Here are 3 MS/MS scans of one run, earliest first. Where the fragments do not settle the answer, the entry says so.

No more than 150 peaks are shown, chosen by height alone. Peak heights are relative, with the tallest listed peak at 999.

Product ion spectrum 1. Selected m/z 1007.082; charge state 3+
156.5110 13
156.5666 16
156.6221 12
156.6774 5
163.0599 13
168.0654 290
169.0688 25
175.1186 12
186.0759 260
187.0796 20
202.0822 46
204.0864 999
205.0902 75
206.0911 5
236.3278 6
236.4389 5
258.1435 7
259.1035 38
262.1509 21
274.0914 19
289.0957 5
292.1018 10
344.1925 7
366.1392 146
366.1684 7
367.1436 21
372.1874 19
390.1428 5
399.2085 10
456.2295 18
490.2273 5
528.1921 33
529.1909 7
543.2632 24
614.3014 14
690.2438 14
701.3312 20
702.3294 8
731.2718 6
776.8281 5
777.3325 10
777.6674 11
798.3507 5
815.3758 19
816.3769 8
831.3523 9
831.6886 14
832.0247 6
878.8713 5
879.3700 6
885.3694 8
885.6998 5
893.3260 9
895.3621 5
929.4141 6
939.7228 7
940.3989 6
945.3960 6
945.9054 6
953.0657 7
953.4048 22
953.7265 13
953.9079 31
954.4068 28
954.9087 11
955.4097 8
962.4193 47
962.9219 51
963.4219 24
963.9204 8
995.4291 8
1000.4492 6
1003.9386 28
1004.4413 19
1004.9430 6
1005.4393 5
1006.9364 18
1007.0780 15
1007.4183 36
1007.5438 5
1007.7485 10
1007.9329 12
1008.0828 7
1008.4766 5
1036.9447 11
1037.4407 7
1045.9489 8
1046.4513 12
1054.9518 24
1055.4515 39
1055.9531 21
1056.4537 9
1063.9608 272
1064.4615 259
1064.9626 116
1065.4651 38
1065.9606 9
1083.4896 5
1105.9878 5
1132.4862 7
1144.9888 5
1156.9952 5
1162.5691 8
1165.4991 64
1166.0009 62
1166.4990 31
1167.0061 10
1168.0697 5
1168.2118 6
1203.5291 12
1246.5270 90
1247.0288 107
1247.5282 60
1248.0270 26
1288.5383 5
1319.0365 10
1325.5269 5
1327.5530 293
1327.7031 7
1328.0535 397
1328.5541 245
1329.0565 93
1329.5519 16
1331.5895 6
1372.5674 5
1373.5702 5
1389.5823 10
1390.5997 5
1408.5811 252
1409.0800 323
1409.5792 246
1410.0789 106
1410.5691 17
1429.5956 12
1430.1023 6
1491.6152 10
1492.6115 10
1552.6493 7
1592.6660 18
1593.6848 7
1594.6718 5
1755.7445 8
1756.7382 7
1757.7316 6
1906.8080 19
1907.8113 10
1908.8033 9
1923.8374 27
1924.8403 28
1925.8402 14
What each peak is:
175.1186,y1
262.1509,y2
456.2295,y4
543.2632,y5
614.3014,y6
701.3312,y7
815.3758,y8
1389.5823,y13
202.0822,b2
259.1035,b3
372.1874,b4
344.1925,a4
168.0654,oxonium HexNAc-2H2O
186.0759,oxonium HexNAc-H2O
204.0864,oxonium HexNAc
366.1392,oxonium HexHexNAc
528.1921,oxonium Hex2HexNAc
777.3325,Y2 3+
962.4193,Y0 2+
1063.9608,Y1 2+
1165.4991,Y2 2+
1246.5270,Y3 2+
1327.5530,Y4 2+
1408.5811,Y5 2+
1923.8374,Y0
1007.0780,parent 3+
258.1435,internal-SGL
289.0957,internal-C(cam)Q
390.1428,internal-TC(cam)Q
169.0688,oxonium HexNAc-2H2O 13C
187.0796,oxonium HexNAc-H2O 13C
205.0902,oxonium HexNAc 13C
206.0911,oxonium HexNAc 13C2
367.1436,oxonium HexHexNAc 13C
529.1909,oxonium Hex2HexNAc 13C
702.3294,y7 13C
777.6674,Y2 3+ 13C
816.3769,y8 13C
962.9219,Y0 2+ 13C
963.4219,Y0 2+ 13C2
963.9204,Y0 2+ 13C3
1007.4183,parent 3+ 13C
1007.7485,parent 3+ 13C2
1008.0828,parent 3+ 13C3
1064.4615,Y1 2+ 13C
1064.9626,Y1 2+ 13C2
1065.4651,Y1 2+ 13C3
1166.0009,Y2 2+ 13C
1166.4990,Y2 2+ 13C2
1167.0061,Y2 2+ 13C3
1247.0288,Y3 2+ 13C
1247.5282,Y3 2+ 13C2
1248.0270,Y3 2+ 13C3
1328.0535,Y4 2+ 13C
1328.5541,Y4 2+ 13C2
1329.0565,Y4 2+ 13C3
1409.0800,Y5 2+ 13C
1409.5792,Y5 2+ 13C2
1410.0789,Y5 2+ 13C3
1924.8403,Y0 13C
1925.8402,Y0 13C2
Call: NSGLYTC(cam)QANNSASGHSR carrying about 1095 Da of N-glycan of unsettled composition 90%
Neutral mass: 3018.224 Da

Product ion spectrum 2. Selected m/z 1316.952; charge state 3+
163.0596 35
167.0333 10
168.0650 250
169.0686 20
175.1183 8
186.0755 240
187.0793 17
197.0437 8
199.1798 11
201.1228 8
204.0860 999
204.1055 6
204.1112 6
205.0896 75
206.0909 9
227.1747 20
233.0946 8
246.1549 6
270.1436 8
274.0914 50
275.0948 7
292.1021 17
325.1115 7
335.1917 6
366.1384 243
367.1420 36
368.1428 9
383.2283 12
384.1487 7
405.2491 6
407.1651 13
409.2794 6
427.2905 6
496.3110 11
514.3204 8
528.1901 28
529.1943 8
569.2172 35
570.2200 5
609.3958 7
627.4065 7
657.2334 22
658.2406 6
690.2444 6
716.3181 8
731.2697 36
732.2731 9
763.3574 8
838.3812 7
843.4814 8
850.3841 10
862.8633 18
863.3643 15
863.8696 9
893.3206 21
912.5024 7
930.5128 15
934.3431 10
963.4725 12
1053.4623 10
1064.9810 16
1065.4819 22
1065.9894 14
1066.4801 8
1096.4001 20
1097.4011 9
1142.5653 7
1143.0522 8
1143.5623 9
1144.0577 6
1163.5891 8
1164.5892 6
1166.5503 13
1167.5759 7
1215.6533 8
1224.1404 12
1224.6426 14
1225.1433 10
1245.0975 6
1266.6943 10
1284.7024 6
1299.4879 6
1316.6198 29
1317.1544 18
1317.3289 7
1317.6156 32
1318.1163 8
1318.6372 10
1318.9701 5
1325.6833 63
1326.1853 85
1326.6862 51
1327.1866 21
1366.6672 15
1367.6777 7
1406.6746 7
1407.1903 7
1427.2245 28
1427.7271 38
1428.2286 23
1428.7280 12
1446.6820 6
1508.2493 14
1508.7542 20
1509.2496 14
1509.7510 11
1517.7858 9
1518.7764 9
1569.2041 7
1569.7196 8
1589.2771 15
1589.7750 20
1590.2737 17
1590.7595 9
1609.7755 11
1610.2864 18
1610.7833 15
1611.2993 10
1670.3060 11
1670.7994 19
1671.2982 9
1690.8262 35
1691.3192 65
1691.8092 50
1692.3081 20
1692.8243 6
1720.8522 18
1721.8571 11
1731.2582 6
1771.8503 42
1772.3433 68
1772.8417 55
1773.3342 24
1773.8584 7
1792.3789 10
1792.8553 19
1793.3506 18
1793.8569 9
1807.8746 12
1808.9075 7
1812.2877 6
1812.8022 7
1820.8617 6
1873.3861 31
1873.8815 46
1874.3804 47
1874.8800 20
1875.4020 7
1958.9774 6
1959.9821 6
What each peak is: none made
Call: unidentified
Neutral mass: 3947.834 Da

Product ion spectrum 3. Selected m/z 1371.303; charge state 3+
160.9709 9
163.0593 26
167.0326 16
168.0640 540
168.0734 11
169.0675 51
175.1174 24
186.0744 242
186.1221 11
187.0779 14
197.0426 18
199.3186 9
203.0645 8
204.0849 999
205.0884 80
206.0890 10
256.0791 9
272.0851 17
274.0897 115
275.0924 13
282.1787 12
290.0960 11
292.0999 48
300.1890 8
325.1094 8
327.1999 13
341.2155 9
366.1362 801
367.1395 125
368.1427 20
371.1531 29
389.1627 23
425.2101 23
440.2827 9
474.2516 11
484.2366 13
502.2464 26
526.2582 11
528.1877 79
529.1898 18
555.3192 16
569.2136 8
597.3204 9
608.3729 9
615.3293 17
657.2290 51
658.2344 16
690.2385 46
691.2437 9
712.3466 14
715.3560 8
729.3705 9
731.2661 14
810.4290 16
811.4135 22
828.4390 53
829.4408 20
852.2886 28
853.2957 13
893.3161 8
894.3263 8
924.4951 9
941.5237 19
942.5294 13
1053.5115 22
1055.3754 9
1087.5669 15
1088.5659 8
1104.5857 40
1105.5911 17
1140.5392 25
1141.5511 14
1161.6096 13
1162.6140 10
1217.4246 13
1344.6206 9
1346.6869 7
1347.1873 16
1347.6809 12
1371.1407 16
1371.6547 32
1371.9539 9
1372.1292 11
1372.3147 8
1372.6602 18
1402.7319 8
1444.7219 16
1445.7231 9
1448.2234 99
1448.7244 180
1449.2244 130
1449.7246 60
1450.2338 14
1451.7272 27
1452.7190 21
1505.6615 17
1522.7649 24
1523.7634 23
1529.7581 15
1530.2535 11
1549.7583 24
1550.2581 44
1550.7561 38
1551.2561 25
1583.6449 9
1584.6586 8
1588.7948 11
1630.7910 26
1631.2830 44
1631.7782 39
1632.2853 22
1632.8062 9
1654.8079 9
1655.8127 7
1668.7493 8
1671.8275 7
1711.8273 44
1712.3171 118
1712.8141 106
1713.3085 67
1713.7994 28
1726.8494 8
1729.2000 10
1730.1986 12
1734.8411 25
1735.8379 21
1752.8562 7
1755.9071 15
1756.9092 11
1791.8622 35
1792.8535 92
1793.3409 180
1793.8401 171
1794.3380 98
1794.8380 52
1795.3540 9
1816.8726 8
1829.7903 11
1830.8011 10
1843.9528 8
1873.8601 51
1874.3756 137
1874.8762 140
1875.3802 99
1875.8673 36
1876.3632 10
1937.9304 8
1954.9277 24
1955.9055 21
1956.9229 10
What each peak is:
175.1174,y1
425.2101,y3
526.2582,y4
1588.7948,y15
290.0960,b3
389.1627,b4
502.2464,b5
615.3293,b6
828.4390,b8
941.5237,b9
1104.5857,b10
1161.6096,b11
1444.7219,b14
1755.9071,b17
272.0851,b3-H2O
371.1531,b4-H2O
484.2366,b5-H2O
712.3466,b7-NH3
810.4290,b8-H2O
811.4135,b8-NH3
1087.5669,b10-NH3
474.2516,a5
168.0640,oxonium HexNAc-2H2O
186.0744,oxonium HexNAc-H2O
204.0849,oxonium HexNAc
366.1362,oxonium HexHexNAc
528.1877,oxonium Hex2HexNAc
1448.2234,Y1 2+
1549.7583,Y2 2+
1630.7910,Y3 2+
1711.8273,Y4 2+
1792.8535,Y5 2+
203.0645,internal-DS
282.1787,internal-SVI-H2O
300.1890,internal-SVI
327.1999,internal-LNV
341.2155,internal-ILN
440.2827,internal-VILN
169.0675,oxonium HexNAc-2H2O 13C
187.0779,oxonium HexNAc-H2O 13C
205.0884,oxonium HexNAc 13C
367.1395,oxonium HexHexNAc 13C
368.1427,oxonium HexHexNAc 13C2
529.1898,oxonium Hex2HexNAc 13C
829.4408,b8 13C
942.5294,b9 13C
1088.5659,b10-NH3 13C
1105.5911,b10 13C
1162.6140,b11 13C
1445.7231,b14 13C
1448.7244,Y1 2+ 13C
1449.2244,Y1 2+ 13C2
1449.7246,Y1 2+ 13C3
1550.2581,Y2 2+ 13C
1550.7561,Y2 2+ 13C2
1551.2561,Y2 2+ 13C3
1631.2830,Y3 2+ 13C
1631.7782,Y3 2+ 13C2
1632.2853,Y3 2+ 13C3
1712.3171,Y4 2+ 13C
1712.8141,Y4 2+ 13C2
1713.3085,Y4 2+ 13C3
1756.9092,b17 13C
1793.3409,Y5 2+ 13C
1793.8401,Y5 2+ 13C2
1794.3380,Y5 2+ 13C3
Call: SDSVILNVLYGPDAPTISPLNTSYR with an N-glycan of about 1420 Da, composition not settled 90%
Neutral mass: 4110.887 Da

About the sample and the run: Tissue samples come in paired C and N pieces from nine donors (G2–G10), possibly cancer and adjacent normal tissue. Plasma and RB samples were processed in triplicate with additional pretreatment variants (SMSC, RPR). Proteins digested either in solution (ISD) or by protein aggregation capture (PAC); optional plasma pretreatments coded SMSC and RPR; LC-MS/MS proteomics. The digesting enzyme was trypsin. The fragmentation method was HCD.